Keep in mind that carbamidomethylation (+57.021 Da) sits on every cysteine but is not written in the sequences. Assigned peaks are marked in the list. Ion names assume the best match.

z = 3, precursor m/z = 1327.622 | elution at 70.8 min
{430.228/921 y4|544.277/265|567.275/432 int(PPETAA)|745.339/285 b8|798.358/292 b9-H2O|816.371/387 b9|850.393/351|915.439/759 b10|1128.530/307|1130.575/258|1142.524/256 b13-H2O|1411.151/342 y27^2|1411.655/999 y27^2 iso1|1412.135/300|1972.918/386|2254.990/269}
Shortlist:
- AAIEESGSAVSASPPETAAPADGDVEEAEIVDENKNPDAK | tentative, 60%
Neutral mass: 3979.844 Da

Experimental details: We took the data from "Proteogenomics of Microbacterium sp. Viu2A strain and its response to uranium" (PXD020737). Taxon: Microbacterium sp. The sample: strain: Viu2A. The protease used was trypsin. Instrument of acquisition: Q Exactive HF.